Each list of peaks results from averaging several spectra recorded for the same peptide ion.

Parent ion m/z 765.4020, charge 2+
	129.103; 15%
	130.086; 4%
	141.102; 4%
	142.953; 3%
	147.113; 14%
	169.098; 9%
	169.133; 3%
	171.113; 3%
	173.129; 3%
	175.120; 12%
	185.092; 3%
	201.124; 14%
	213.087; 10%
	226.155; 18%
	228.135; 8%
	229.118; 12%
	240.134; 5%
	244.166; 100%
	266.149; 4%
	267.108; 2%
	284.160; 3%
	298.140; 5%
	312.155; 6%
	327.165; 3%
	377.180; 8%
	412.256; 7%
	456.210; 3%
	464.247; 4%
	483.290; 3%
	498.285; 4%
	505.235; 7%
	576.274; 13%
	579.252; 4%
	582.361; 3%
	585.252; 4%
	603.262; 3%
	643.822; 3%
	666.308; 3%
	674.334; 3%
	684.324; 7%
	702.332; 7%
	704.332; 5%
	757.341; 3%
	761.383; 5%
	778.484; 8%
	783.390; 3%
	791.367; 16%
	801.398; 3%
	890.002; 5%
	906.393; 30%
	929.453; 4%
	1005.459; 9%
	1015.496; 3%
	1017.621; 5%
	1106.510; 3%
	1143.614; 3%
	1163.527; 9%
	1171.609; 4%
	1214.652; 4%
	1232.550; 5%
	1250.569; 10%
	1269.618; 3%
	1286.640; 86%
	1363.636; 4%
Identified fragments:
  129.103 y1-H2O
  130.086 y1-NH3
  147.113 y1
  226.155 y2-H2O
  244.166 y2
  498.285 b4
  643.822 b11^2
  674.334 PGQLFM internal
  1015.496 y9-NH3
  1143.614 a10
  1171.609 b10
  1269.618 b11-NH3
  1286.640 b11
Sequence: IPMRPGQLFMDPK - 0.90
Chemical formula: C69H112N18O17S2 | Theoretical neutral mass: 1528.7894 Da | Intensity explained: 45% | Residues whose order the peaks leave open: I1-R4, P5-M10

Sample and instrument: Organism(s): Escherichia coli. The method of fragmentation was HCD.